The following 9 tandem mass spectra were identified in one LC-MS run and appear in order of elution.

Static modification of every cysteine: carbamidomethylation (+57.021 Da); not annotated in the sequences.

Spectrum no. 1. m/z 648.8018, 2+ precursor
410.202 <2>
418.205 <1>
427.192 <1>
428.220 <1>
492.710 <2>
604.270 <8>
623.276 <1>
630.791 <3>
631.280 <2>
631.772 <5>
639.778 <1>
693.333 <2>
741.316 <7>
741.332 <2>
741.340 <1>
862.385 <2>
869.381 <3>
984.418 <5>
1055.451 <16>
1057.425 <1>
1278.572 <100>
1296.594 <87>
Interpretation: QIADQHGENER
Match confidence: very strong, 99%
Also possible: none found
PTMs: none
Calculated mass: 1295.5854 Da
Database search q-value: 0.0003
Measured neutral mass: 1295.589 Da
Peak identities:
410.202 <2> "b4-18"
418.205 <1> "y3"
427.192 <1> "unknown"
428.220 <1> "b4"
492.710 <2> "y8^2+"
604.270 <8> "y5"
623.276 <1> "unknown"
630.791 <3> "unknown"
631.280 <2> "unknown"
631.772 <5> "unknown"
639.778 <1> "unknown"
693.333 <2> "b6"
741.316 <7> "unknown"
741.332 <2> "y6"
741.340 <1> "unknown"
862.385 <2> "unknown"
869.381 <3> "y7"
984.418 <5> "y8"
1055.451 <16> "y9"
1057.425 <1> "unknown"
1278.572 <100> "unknown"
1296.594 <87> "p"

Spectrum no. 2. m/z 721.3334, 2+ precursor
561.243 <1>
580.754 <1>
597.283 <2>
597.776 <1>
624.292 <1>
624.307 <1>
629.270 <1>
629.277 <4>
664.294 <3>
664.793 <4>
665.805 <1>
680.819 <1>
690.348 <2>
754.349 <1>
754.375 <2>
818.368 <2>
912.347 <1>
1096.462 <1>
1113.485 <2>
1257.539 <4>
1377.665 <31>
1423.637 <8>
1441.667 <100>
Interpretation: IAM[+15.9949]NDKEYDQAK
Match confidence: strong, 90%
Also possible: none found
PTMs: oxidation on M3
Calculated mass: 1440.6555 Da
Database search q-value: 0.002
Measured neutral mass: 1440.652 Da
Peak identities:
561.243 <1> "b5"
580.754 <1> "unknown"
597.283 <2> "unknown"
597.776 <1> "unknown"
624.292 <1> "y5"
624.307 <1> "unknown"
629.270 <1> "unknown"
629.277 <4> "y10^2+"
664.294 <3> "unknown"
664.793 <4> "y11^2+"
665.805 <1> "unknown"
680.819 <1> "unknown"
690.348 <2> "unknown"
754.349 <1> "unknown"
754.375 <2> "b7-64"
818.368 <2> "b7"
912.347 <1> "unknown"
1096.462 <1> "b9"
1113.485 <2> "unknown"
1257.539 <4> "y10"
1377.665 <31> "unknown"
1423.637 <8> "unknown"
1441.667 <100> "p"

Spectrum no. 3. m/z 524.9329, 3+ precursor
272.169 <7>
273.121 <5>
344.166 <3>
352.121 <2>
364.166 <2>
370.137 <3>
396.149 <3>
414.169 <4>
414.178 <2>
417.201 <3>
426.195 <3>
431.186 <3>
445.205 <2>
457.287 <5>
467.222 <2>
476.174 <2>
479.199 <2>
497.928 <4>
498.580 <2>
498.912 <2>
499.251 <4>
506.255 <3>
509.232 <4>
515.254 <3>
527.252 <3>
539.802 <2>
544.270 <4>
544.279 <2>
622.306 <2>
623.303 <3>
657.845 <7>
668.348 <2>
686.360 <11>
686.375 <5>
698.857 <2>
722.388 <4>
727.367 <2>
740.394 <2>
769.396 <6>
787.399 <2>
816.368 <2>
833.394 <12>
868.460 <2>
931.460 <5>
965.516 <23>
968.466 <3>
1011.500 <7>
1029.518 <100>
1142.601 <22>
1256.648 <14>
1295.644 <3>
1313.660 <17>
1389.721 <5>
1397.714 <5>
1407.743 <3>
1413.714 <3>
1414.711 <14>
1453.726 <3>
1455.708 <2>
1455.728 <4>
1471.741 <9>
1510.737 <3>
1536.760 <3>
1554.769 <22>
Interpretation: TGTGNLPVM[+15.9949]NDGKPR
Match confidence: very strong, 99%
Also possible: none found
PTMs: oxidation on M9
Calculated mass: 1571.7726 Da
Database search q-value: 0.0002
Measured neutral mass: 1571.777 Da
Peak identities:
272.169 <7> "y2"
273.121 <5> "internal-TGN"
344.166 <3> "internal-PVM[+15.9949]"
352.121 <2> "unknown"
364.166 <2> "unknown"
370.137 <3> "unknown"
396.149 <3> "unknown"
414.169 <4> "b5-17"
414.178 <2> "unknown"
417.201 <3> "y7^2+"
426.195 <3> "unknown"
431.186 <3> "b5"
445.205 <2> "unknown"
457.287 <5> "y4"
467.222 <2> "unknown"
476.174 <2> "unknown"
479.199 <2> "unknown"
497.928 <4> "unknown"
498.580 <2> "unknown"
498.912 <2> "unknown"
499.251 <4> "unknown"
506.255 <3> "y9-18^2+"
509.232 <4> "unknown"
515.254 <3> "y9^2+"
527.252 <3> "b6-17"
539.802 <2> "unknown"
544.270 <4> "b6"
544.279 <2> "unknown"
622.306 <2> "unknown"
623.303 <3> "b7-18"
657.845 <7> "unknown"
668.348 <2> "y6-18"
686.360 <11> "y6"
686.375 <5> "unknown"
698.857 <2> "y13-18^2+"
722.388 <4> "b8-18"
727.367 <2> "y14-18^2+"
740.394 <2> "b8"
769.396 <6> "y7-64"
787.399 <2> "unknown"
816.368 <2> "y7-17"
833.394 <12> "y7"
868.460 <2> "y8-64"
931.460 <5> "unknown"
965.516 <23> "y9-64"
968.466 <3> "unknown"
1011.500 <7> "y9-18"
1029.518 <100> "y9"
1142.601 <22> "y10"
1256.648 <14> "y11"
1295.644 <3> "y12-18"
1313.660 <17> "y12"
1389.721 <5> "unknown"
1397.714 <5> "unknown"
1407.743 <3> "y14-64"
1413.714 <3> "unknown"
1414.711 <14> "y13"
1453.726 <3> "y14-18"
1455.708 <2> "unknown"
1455.728 <4> "unknown"
1471.741 <9> "y14"
1510.737 <3> "unknown"
1536.760 <3> "unknown"
1554.769 <22> "unknown"

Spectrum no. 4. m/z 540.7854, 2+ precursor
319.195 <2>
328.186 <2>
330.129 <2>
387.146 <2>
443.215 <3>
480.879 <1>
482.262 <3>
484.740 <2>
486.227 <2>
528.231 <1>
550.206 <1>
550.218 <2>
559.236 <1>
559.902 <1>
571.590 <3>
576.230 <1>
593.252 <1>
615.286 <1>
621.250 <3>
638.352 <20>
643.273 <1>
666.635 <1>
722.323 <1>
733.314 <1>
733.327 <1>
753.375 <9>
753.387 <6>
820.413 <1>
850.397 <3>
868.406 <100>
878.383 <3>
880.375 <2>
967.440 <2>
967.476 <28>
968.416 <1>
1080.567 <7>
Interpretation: IVDDVGYATK
Match confidence: very strong, 99%
Also possible: none found
PTMs: none
Calculated mass: 1079.5499 Da
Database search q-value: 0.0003
Measured neutral mass: 1079.556 Da
Peak identities:
319.195 <2> "y3"
328.186 <2> "b3"
330.129 <2> "internal-VDD"
387.146 <2> "unknown"
443.215 <3> "b4"
480.879 <1> "unknown"
482.262 <3> "y4"
484.740 <2> "unknown"
486.227 <2> "unknown"
528.231 <1> "unknown"
550.206 <1> "unknown"
550.218 <2> "unknown"
559.236 <1> "unknown"
559.902 <1> "unknown"
571.590 <3> "unknown"
576.230 <1> "unknown"
593.252 <1> "unknown"
615.286 <1> "unknown"
621.250 <3> "unknown"
638.352 <20> "y6"
643.273 <1> "unknown"
666.635 <1> "unknown"
722.323 <1> "unknown"
733.314 <1> "unknown"
733.327 <1> "unknown"
753.375 <9> "y7"
753.387 <6> "unknown"
820.413 <1> "unknown"
850.397 <3> "y8-18"
868.406 <100> "y8"
878.383 <3> "unknown"
880.375 <2> "unknown"
967.440 <2> "unknown"
967.476 <28> "y9"
968.416 <1> "unknown"
1080.567 <7> "unknown"

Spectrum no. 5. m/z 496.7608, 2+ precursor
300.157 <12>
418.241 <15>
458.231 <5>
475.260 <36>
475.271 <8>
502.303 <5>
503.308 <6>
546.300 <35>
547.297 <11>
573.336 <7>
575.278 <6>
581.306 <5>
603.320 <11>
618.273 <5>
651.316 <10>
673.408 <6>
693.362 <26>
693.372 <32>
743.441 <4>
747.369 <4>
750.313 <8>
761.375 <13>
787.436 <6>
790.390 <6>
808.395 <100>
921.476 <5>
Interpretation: ALDFAGGVSR
Match confidence: very strong, 99%
Also possible: none found
PTMs: none
Calculated mass: 991.5087 Da
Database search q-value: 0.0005
Measured neutral mass: 991.507 Da
Peak identities:
300.157 <12> "b3"
418.241 <15> "y4"
458.231 <5> "y5-17"
475.260 <36> "y5"
475.271 <8> "unknown"
502.303 <5> "unknown"
503.308 <6> "unknown"
546.300 <35> "y6"
547.297 <11> "unknown"
573.336 <7> "unknown"
575.278 <6> "b6"
581.306 <5> "unknown"
603.320 <11> "unknown"
618.273 <5> "unknown"
651.316 <10> "unknown"
673.408 <6> "unknown"
693.362 <26> "unknown"
693.372 <32> "y7"
743.441 <4> "unknown"
747.369 <4> "unknown"
750.313 <8> "unknown"
761.375 <13> "unknown"
787.436 <6> "unknown"
790.390 <6> "y8-18"
808.395 <100> "y8"
921.476 <5> "y9"

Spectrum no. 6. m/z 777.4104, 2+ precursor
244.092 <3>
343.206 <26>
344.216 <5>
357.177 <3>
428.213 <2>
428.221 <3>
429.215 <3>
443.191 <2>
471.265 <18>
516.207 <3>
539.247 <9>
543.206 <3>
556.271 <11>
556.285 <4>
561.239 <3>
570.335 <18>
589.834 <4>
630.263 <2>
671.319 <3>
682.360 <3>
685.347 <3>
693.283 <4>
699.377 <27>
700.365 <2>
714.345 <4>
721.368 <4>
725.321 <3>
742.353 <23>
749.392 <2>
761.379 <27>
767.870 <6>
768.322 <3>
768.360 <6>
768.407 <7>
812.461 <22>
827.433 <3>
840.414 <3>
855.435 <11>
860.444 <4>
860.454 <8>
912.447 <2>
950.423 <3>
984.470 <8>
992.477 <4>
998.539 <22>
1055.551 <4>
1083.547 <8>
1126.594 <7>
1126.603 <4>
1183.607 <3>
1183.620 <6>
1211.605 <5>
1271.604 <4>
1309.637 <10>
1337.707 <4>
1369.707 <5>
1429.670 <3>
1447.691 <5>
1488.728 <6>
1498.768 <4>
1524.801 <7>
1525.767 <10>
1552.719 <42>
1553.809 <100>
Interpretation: LADAGQWLEVQPAR
Match confidence: very strong, 99%
Also possible: none found
PTMs: none
Calculated mass: 1552.7998 Da
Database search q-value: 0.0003
Measured neutral mass: 1552.806 Da
Peak identities:
244.092 <3> "internal-DAG"
343.206 <26> "y3"
344.216 <5> "unknown"
357.177 <3> "internal-EVQ"
428.213 <2> "b5"
428.221 <3> "unknown"
429.215 <3> "internal-WLE"
443.191 <2> "unknown"
471.265 <18> "y4"
516.207 <3> "unknown"
539.247 <9> "b6-17"
543.206 <3> "unknown"
556.271 <11> "b6"
556.285 <4> "unknown"
561.239 <3> "unknown"
570.335 <18> "y5"
589.834 <4> "unknown"
630.263 <2> "unknown"
671.319 <3> "unknown"
682.360 <3> "unknown"
685.347 <3> "y12^2+"
693.283 <4> "unknown"
699.377 <27> "y6"
700.365 <2> "unknown"
714.345 <4> "unknown"
721.368 <4> "unknown"
725.321 <3> "b7-17"
742.353 <23> "b7"
749.392 <2> "unknown"
761.379 <27> "unknown"
767.870 <6> "unknown"
768.322 <3> "unknown"
768.360 <6> "unknown"
768.407 <7> "p-18^2+"
812.461 <22> "y7"
827.433 <3> "unknown"
840.414 <3> "unknown"
855.435 <11> "b8"
860.444 <4> "unknown"
860.454 <8> "unknown"
912.447 <2> "unknown"
950.423 <3> "unknown"
984.470 <8> "b9"
992.477 <4> "unknown"
998.539 <22> "y8"
1055.551 <4> "a10"
1083.547 <8> "b10"
1126.594 <7> "unknown"
1126.603 <4> "y9"
1183.607 <3> "a11"
1183.620 <6> "y10"
1211.605 <5> "b11"
1271.604 <4> "unknown"
1309.637 <10> "unknown"
1337.707 <4> "unknown"
1369.707 <5> "unknown"
1429.670 <3> "unknown"
1447.691 <5> "unknown"
1488.728 <6> "unknown"
1498.768 <4> "unknown"
1524.801 <7> "unknown"
1525.767 <10> "unknown"
1552.719 <42> "unknown"
1553.809 <100> "p"

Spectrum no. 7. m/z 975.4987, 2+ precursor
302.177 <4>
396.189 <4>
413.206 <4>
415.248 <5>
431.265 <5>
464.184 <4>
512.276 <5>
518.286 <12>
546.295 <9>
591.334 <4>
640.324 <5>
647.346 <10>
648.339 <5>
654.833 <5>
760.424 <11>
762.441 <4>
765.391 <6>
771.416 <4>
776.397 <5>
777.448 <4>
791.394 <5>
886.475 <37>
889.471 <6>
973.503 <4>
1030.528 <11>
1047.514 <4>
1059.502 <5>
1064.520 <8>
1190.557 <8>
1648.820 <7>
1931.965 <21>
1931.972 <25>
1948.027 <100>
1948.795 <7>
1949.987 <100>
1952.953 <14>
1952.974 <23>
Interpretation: STLLMTLCGSPQAASGSIR
Match confidence: strong, 90%
Also possible: none found
PTMs: only the fixed ones
Calculated mass: 1948.9710 Da
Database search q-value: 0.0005
Measured neutral mass: 1948.983 Da
Peak identities:
302.177 <4> "unknown"
396.189 <4> "unknown"
413.206 <4> "unknown"
415.248 <5> "b4"
431.265 <5> "unknown"
464.184 <4> "unknown"
512.276 <5> "unknown"
518.286 <12> "unknown"
546.295 <9> "b5"
591.334 <4> "unknown"
640.324 <5> "unknown"
647.346 <10> "b6"
648.339 <5> "unknown"
654.833 <5> "unknown"
760.424 <11> "b7"
762.441 <4> "unknown"
765.391 <6> "unknown"
771.416 <4> "y8-18"
776.397 <5> "unknown"
777.448 <4> "unknown"
791.394 <5> "unknown"
886.475 <37> "y9"
889.471 <6> "unknown"
973.503 <4> "y10"
1030.528 <11> "y11"
1047.514 <4> "unknown"
1059.502 <5> "unknown"
1064.520 <8> "b10"
1190.557 <8> "y12"
1648.820 <7> "y16"
1931.965 <21> "unknown"
1931.972 <25> "unknown"
1948.027 <100> "unknown"
1948.795 <7> "unknown"
1949.987 <100> "p"
1952.953 <14> "unknown"
1952.974 <23> "unknown"

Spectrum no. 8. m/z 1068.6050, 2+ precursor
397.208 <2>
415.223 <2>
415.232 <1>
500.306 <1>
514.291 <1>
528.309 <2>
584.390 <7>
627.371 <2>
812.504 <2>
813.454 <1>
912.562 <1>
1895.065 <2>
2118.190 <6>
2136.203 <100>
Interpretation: ELTALVNADQAVVLDIRPAK
Match confidence: strong, 90%
Also possible: none found
PTMs: none
Calculated mass: 2135.1950 Da
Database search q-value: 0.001
Measured neutral mass: 2135.195 Da
Peak identities:
397.208 <2> "b4-18"
415.223 <2> "b4"
415.232 <1> "unknown"
500.306 <1> "unknown"
514.291 <1> "unknown"
528.309 <2> "b5"
584.390 <7> "y5"
627.371 <2> "b6"
812.504 <2> "y7"
813.454 <1> "unknown"
912.562 <1> "unknown"
1895.065 <2> "unknown"
2118.190 <6> "unknown"
2136.203 <100> "p"

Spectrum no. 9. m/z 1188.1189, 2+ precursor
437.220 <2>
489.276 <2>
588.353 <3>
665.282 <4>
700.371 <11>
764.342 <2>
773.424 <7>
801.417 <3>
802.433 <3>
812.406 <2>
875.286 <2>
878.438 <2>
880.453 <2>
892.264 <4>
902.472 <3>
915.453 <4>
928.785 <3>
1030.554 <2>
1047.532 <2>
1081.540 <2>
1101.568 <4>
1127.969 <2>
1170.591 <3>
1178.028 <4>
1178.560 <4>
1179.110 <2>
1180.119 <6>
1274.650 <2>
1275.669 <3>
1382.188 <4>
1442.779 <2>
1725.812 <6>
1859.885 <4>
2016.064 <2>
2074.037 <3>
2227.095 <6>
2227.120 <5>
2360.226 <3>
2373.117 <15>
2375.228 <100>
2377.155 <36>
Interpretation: TLGDDYVVALNLAQTTPEWLR
Match confidence: strong, 90%
Also possible: none found
PTMs: none
Calculated mass: 2374.2169 Da
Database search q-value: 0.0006
Measured neutral mass: 2374.223 Da
Peak identities:
437.220 <2> "unknown"
489.276 <2> "unknown"
588.353 <3> "unknown"
665.282 <4> "b6"
700.371 <11> "y5"
764.342 <2> "b7"
773.424 <7> "unknown"
801.417 <3> "y6"
802.433 <3> "unknown"
812.406 <2> "unknown"
875.286 <2> "unknown"
878.438 <2> "unknown"
880.453 <2> "unknown"
892.264 <4> "unknown"
902.472 <3> "y7"
915.453 <4> "unknown"
928.785 <3> "unknown"
1030.554 <2> "unknown"
1047.532 <2> "b10"
1081.540 <2> "unknown"
1101.568 <4> "y9"
1127.969 <2> "unknown"
1170.591 <3> "unknown"
1178.028 <4> "unknown"
1178.560 <4> "unknown"
1179.110 <2> "p-18^2+"
1180.119 <6> "unknown"
1274.650 <2> "b12"
1275.669 <3> "unknown"
1382.188 <4> "unknown"
1442.779 <2> "unknown"
1725.812 <6> "unknown"
1859.885 <4> "unknown"
2016.064 <2> "unknown"
2074.037 <3> "unknown"
2227.095 <6> "unknown"
2227.120 <5> "unknown"
2360.226 <3> "unknown"
2373.117 <15> "unknown"
2375.228 <100> "p"
2377.155 <36> "unknown"

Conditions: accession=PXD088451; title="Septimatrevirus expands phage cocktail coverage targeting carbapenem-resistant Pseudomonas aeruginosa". The protein sample was treated with trypsin for digestion. The data come from timsTOF HT.